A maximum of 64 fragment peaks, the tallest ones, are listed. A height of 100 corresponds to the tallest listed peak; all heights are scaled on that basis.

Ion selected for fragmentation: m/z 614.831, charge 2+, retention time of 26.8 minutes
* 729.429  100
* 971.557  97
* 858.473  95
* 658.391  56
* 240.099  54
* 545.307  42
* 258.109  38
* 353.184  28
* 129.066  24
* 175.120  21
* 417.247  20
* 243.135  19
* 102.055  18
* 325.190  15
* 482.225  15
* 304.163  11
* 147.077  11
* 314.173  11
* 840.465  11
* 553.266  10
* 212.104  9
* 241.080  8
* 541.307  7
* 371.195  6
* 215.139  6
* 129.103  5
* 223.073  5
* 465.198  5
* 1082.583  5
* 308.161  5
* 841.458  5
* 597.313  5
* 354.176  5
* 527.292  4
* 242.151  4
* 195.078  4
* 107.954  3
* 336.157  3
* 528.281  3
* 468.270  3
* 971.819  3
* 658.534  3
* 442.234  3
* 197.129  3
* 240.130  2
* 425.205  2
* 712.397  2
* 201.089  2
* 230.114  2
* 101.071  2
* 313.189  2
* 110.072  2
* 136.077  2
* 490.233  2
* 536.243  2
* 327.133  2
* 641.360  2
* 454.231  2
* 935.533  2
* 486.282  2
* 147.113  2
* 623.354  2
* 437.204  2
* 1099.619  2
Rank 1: EQLQ[+0.9840]ALQLER
Match probability: 99%
Alternatives: nothing close
Modifications: deamidation on Q4
Formula: C52H89N15O19
Matched intensity: 83%
Backbone bonds with an ion: 9 of 9
Protein match: Phenylacetate-coenzyme A ligase (GFC01_01505, A0A6N7IMY1)
Position in protein: 13-22
Measured neutral mass: 1227.647 Da
Fragment assignments: 729.429 y6 | 971.557 y8 | 858.473 y7 | 658.391 y5 | 240.099 b2-H2O | 545.307 y4 | 258.109 b2 | 353.184 b3-H2O | 175.120 y1 | 417.247 y3 | 243.135 internal LQ[+0.9840] | 102.055 a1 | 482.225 b4-H2O | 304.163 y2 | 314.173 internal LQ[+0.9840]A | 840.465 y7-H2O | 553.266 b5-H2O | 541.307 y9-H2O++ | 371.195 b3 | 215.139 internal LQ[+0.9840]-CO | 1082.583 y9-NH3 | 527.292 y4-H2O | 242.151 internal QL | 528.281 y4-NH3 | 442.234 internal QLQ[+0.9840]A | 712.397 y6-NH3 | 201.089 internal Q[+0.9840]A | 230.114 a2 | 101.071 imm. Q | 313.189 internal ALQ | 641.360 y5-NH3 | 486.282 y8++ | 1099.619 y9

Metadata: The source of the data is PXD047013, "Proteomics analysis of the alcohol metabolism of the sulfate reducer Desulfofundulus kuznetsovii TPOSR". Source organism: Desulfofundulus sp. TPOSR. Sample conditions: strain: TPOSR (DSM 110707); genome: GCF_011393055.1; material: cells; treatment: lactate (20 mM) as electron donor; time: mid-exponential phase. The peptides come from proteins digested with trypsin. Instrument: Orbitrap Exploris 480; fragmentation: HCD.